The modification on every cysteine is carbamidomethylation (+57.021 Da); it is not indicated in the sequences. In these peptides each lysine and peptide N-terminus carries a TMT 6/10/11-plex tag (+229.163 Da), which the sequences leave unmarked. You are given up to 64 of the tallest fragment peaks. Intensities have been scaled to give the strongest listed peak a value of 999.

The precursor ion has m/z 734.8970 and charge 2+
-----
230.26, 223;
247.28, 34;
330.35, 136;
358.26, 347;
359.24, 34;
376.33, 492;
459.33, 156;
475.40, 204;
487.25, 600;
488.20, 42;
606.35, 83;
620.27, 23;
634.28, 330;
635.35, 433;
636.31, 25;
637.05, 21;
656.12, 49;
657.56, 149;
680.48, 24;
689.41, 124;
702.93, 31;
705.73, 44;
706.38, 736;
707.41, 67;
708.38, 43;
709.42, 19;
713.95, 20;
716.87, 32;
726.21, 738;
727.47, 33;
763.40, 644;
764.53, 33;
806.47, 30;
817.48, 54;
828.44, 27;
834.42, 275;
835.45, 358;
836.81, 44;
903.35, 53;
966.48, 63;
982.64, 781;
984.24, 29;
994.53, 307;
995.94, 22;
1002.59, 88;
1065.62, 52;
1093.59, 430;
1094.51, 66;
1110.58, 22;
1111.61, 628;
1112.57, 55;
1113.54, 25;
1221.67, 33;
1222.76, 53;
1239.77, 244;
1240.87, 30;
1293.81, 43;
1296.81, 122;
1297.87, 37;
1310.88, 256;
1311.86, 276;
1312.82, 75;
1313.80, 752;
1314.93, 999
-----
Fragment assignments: y1+ (376.33); y2+ (475.40); y3+ (635.35); y4+ (706.38); y5+ (835.45); y6+ (982.64); y7+ (1111.61); b1+ (358.26); b2+ (487.25); b3+ (634.28); b4+ (763.40); b5+ (834.42); b6+ (994.53); b7+ (1093.59); y4-NH3+ (689.41); a1+ (330.35); a2+ (459.33); a3+ (606.35); a5+ (806.47); a6+ (966.48); a7+ (1065.62); p-H2O++ (726.21); b2+ iso1 (488.20); y3+ iso1 (636.31); y4+ iso1 (707.41); b4+ iso1 (764.53); y7+ iso1 (1112.57)
Top hit: QEFEACVK (99%)
Modifications: only the fixed ones; Elemental formula: C59[13C]8H107N13[15N]2O19S; Error: -0.2 ppm; Matched intensity: 66%; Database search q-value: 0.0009

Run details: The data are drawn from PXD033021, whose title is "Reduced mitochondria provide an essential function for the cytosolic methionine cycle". The sample was taken from Paratrimastix pyriformis. The sample: material: cells; tmt channels: differential centrifugation subcellular fractions (LOPIT). The enzyme used for digestion was trypsin. Run on Orbitrap Fusion, fragmented with CID. Fragment m/z values are accurate only to about 0.5.